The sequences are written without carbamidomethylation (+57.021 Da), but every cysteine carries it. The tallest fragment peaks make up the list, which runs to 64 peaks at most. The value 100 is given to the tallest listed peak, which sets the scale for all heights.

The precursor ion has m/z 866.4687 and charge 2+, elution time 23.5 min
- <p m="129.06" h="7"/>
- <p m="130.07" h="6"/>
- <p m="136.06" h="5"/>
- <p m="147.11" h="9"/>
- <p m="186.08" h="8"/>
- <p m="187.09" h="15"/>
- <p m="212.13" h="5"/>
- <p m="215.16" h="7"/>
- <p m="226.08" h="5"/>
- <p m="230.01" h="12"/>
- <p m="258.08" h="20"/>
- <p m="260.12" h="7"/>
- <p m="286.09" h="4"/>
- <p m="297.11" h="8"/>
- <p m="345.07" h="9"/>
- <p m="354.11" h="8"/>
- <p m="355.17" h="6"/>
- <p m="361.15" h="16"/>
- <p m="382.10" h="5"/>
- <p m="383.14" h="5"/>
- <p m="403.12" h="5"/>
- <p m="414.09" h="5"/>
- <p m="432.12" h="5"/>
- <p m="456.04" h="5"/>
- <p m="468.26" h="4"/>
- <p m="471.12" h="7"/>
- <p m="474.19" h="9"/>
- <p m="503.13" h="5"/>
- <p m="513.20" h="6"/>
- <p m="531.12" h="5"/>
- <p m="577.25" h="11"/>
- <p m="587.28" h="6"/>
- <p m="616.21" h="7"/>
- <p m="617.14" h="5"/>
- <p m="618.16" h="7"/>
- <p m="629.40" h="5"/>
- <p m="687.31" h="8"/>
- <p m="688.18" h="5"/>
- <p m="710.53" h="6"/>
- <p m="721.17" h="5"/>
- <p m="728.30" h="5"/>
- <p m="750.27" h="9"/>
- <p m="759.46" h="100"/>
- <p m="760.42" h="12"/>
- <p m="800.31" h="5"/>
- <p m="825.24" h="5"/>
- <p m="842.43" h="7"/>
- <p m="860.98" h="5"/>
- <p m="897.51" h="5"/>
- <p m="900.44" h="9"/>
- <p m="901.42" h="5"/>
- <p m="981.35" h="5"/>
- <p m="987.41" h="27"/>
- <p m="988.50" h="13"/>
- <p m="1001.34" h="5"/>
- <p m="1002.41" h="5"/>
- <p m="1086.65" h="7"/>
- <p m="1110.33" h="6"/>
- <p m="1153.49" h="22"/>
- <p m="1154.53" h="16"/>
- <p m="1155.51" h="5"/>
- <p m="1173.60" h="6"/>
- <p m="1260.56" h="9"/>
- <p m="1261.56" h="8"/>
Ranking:
1. TLPCSSVSGQQIITLK [near certain, 99%]
PTMs: only the fixed ones | Elemental formula: C74H130N20O25S | Precursor mass error: -0.5 ppm | Matched intensity: 48% | Cleavages seen: 11 of 15 | Measured neutral mass: 1730.923 Da
Peaks accounted for: y1-H2O = 129.06, y1 = 147.11, a2 = 187.09, b2 = 215.16, y2 = 260.12, y3 = 361.15, y4 = 474.19, a5 = 531.12, y5 = 587.28, a6 = 618.16, y14-H2O²⁺ = 750.27, y14²⁺ = 759.46, y8 = 900.44, y8 13C = 901.42, y9 = 987.41, y9 13C = 988.50, y10 = 1086.65, y11 = 1173.60, y12 = 1260.56, y12 13C = 1261.56

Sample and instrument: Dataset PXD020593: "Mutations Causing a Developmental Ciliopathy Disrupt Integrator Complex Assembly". The study's record names Drosophila melanogaster and Homo sapiens. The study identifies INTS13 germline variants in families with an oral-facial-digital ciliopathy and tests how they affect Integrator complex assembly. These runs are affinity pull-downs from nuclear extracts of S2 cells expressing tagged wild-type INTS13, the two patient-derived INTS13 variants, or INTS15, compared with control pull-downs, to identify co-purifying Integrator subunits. Proteolysis: trypsin. The instrument in this experiment was Orbitrap Fusion. Expect fragment mass errors of up to 0.5 m/z.